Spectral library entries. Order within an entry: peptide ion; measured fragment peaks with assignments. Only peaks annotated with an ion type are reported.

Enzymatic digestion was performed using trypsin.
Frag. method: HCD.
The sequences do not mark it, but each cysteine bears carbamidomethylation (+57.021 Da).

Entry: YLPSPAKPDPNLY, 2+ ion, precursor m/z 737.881
136.075	999	Imm-Y
141.101	111	internal PA-CO
157.096	481	internal PS-CO
169.096	108	internal PA
182.080	162	y1
185.091	641	internal PS
200.138	139	internal AK
212.101	135	internal PN
213.085	88	internal PD
249.158	742	a2
277.152	170	b2
295.164	101	y2
297.189	215	internal PAK
325.185	125	internal PNL
481.276	101	internal PSPAK
506.256	176	y4
507.763	203	y9²⁺
509.269	291	internal PAKPD
537.264	102	internal PDPNL
718.335	212	y6
1014.518	384	y9
1101.552	115	y10
1198.600	196	y11
Assignment confidence: very high